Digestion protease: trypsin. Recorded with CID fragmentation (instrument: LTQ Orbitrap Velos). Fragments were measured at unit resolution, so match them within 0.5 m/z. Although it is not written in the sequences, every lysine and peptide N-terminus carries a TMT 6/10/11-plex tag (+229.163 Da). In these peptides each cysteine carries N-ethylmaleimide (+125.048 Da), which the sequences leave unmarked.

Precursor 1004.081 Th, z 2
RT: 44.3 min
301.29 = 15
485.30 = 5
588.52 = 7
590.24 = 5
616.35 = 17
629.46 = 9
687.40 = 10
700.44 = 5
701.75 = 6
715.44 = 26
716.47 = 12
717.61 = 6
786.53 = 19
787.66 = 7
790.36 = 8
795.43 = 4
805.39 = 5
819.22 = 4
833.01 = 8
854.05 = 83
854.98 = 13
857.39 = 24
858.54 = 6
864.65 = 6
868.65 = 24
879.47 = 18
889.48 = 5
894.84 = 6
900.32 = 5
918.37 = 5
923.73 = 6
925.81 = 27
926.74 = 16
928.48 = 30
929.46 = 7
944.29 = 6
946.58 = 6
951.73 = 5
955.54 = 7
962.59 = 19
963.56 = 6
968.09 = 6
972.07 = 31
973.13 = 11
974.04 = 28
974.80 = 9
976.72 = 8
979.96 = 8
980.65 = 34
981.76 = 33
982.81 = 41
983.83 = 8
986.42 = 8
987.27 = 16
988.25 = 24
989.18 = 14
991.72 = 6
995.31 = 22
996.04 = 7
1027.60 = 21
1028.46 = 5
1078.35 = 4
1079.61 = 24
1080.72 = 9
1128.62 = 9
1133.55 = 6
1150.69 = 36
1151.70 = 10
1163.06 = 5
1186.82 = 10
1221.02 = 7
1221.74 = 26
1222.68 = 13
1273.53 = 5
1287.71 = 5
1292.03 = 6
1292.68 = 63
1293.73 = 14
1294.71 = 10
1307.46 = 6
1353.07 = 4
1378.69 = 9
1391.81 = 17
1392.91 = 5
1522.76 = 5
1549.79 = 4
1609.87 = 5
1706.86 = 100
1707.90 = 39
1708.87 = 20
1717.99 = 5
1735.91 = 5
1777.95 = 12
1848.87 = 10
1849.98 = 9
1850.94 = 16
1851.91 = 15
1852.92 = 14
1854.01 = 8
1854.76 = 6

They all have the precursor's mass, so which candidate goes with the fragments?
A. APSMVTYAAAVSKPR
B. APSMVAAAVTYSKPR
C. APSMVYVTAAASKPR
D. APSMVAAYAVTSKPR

B, which is APSMVAAAVTYSKPR. Per candidate, the matched b and y ions number 19 for A, 26 for B, 22 for C and 22 for D.

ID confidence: high
Peak identities:
m/z 629.46: y3
m/z 716.47: y4
m/z 879.47: y5
m/z 980.65: y6
m/z 1079.61: y7
m/z 1150.69: y8
m/z 1221.74: y9
m/z 1292.68: y10
m/z 1391.81: y11
m/z 1522.76: y12
m/z 1609.87: y13
m/z 805.39: y13²⁺
m/z 1706.86: y14
m/z 854.05: y14²⁺
m/z 301.29: b1
m/z 485.30: b3
m/z 616.35: b4
m/z 715.44: b5
m/z 786.53: b6
m/z 857.39: b7
m/z 928.48: b8
m/z 1027.60: b9
m/z 1128.62: b10
m/z 1378.69: b12
m/z 1735.91: b13
m/z 868.65: b13²⁺
m/z 962.59: y6-H2O
m/z 1133.55: y8-NH3
m/z 1717.99: b13-H2O
m/z 687.40: a5
m/z 995.31: precursor-H2O²⁺
m/z 717.61: y4 M+1
m/z 787.66: b6 M+1
m/z 858.54: b7 M+1
m/z 929.46: b8 M+1
m/z 1028.46: b9 M+1
m/z 1080.72: y7 M+1
m/z 1151.70: y8 M+1
m/z 1222.68: y9 M+1
m/z 1293.73: y10 M+1
m/z 1392.91: y11 M+1
m/z 1707.90: y14 M+1